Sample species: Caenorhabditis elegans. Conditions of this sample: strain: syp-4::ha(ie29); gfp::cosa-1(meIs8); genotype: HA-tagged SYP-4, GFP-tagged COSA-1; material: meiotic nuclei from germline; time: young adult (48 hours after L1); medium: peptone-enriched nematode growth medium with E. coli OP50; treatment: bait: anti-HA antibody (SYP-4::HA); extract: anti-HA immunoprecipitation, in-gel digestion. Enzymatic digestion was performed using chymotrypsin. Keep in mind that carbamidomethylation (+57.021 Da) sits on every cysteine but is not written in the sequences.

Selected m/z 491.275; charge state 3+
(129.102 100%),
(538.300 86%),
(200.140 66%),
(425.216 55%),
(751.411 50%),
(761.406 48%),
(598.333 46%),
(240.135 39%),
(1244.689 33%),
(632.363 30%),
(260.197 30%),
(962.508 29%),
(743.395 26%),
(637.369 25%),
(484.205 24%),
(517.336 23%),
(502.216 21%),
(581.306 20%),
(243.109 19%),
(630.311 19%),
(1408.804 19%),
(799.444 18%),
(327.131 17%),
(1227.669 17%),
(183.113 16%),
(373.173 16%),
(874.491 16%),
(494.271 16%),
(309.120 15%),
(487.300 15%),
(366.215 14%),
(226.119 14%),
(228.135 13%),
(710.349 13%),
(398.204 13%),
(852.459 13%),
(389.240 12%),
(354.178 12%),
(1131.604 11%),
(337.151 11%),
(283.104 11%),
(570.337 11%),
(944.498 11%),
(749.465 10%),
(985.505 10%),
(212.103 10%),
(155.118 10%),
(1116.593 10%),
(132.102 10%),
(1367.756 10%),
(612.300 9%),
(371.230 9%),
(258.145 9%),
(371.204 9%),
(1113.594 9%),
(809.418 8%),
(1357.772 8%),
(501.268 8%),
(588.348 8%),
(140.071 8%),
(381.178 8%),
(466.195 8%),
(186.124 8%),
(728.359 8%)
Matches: {"NLKNQIEDKEKL": "99%"}
Mods: none; Elemental formula: C63H110N18O22; Calculated mass: 1470.8042 Da; Matched intensity: 37%; Protein match: Heat shock 70 kDa protein C (hsp-3, P27420); Residues: 576-587; Protein's organism: Caenorhabditis elegans; Order taken from the database: N4-Q5
Peak assignments: 132.102 y1, 200.140 a2, 228.135 b2, 260.197 y2, 371.204 internal-KNQ, 371.230 y3-H2O, 373.173 internal-EDK, 389.240 y3, 501.268 internal-DKEK, 502.216 internal-EDKE, 517.336 y4, 570.337 a5, 581.306 b5-NH3, 598.333 b5, 632.363 y5, 743.395 y6-H2O, 761.406 y6, 874.491 y7, 1116.593 y9, 1227.669 y10-NH3, 1244.689 y10, 1357.772 y11